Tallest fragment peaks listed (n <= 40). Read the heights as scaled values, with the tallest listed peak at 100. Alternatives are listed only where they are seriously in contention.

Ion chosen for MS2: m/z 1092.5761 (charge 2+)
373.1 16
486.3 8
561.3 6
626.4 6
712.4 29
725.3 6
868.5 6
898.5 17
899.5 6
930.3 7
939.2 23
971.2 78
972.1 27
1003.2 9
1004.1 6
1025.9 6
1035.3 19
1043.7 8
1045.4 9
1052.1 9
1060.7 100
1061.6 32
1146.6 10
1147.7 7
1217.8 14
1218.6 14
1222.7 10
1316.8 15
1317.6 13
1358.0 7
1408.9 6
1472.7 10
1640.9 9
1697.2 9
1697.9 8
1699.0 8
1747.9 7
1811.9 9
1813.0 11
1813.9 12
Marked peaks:
- 373.1: y3 +PEK
- 486.3: y4 +L
- 712.4: y6 +PE
- 898.5: y7 +W
- 1045.4: y8 +F
- 1146.6: y9 +T
- 1217.8: y10 +A
- 1316.8: y11 +V
- 1697.2: y15
- 971.2: y17(2+) +PM(ox)
- 1035.3: y18(2+) +K
- 868.5: b8
- 1472.7: b13
- 1811.9: b16 +PEL
- 561.3: b11-H2O(2+)
- 899.5: y7+i
- 1147.7: y9+i
- 1813.0: b16+i
Proposed sequence: DKPM(ox)GPLLVATFWPELPEK
ID confidence: secure
Mods: oxidation on M4; Elemental formula: C103H158N22O28S; Monoisotopic mass: 2183.1337 Da; Precursor mass error: +1.8 ppm; Bonds covered: 11 of 18; From protein: 72 kDa type IV collagenase (MMP2, P08253); Location: 501-519; Organism: Homo sapiens; Observed mass: 2183.138 Da; Residues the ladder does not order: P3-M4, G5-L8, P14-E15, P17-K19

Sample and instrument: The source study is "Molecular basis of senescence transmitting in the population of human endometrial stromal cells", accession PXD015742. The sample was obtained from Homo sapiens. Recorded for this sample: strain: endometrial stromal cells from menstrual blood; material: conditioned medium (secretome); treatment: untreated (young control); medium: serum-free DMEM/F12, 16 h conditioning. The proteins were cleaved with trypsin. MS instrument: LTQ Orbitrap Velos. Fragment m/z values are accurate only to about 0.5.